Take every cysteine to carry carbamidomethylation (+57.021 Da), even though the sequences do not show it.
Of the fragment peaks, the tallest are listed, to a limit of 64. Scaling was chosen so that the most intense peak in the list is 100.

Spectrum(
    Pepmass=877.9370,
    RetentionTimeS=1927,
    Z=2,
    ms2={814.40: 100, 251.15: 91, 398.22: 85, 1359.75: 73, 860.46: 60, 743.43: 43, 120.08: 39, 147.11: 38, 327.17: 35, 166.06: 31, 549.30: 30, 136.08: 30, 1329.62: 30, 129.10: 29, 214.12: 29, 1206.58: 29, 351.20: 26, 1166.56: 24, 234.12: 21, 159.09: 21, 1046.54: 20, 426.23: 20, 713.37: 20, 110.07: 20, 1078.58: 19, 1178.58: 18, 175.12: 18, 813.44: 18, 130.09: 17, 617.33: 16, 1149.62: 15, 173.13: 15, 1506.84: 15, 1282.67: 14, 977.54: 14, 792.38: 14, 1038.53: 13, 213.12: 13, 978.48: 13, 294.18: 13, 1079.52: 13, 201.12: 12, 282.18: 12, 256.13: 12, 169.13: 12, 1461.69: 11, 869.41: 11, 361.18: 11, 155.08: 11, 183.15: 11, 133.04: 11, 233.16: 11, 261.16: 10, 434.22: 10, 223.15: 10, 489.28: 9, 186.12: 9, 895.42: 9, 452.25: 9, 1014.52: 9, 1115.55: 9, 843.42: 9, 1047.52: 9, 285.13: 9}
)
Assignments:
y1	147.11
y2	294.18
y3	351.20
y4	452.25
y5	549.30
y7	895.42
b7	860.46
b8	1046.54
b9	1206.58
b12	1461.69
y1-H2O	129.10
y1-NH3	130.09
a9	1178.58
parent-NH3^2+	869.41
internal-PTG	256.13
imm(F)	120.08
imm(C(cam))	133.04
imm(W)	159.09
Top candidate: RTIQFVDWCPTGFK (prob. 85%)
Formula: C81H119N21O21S
Calculated monoisotopic mass: 1753.8610 Da
Intensity explained: 28%
Bonds covered: 7 of 13
Precursor neutral mass: 1753.859 Da
Order taken from the database: R1-D7

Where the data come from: Organism(s): Homo sapiens. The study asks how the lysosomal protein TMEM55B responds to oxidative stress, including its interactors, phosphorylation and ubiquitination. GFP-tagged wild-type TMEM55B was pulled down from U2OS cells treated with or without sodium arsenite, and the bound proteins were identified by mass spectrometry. Experimental condition: strain: U2OS; material: cells; genotype: TMEM55B wild type-GFP expression (adenovirus); extract: GFP pull-down, gel band, chymotrypsin digest. Spectra were recorded on Orbitrap Fusion Lumos using HCD fragmentation.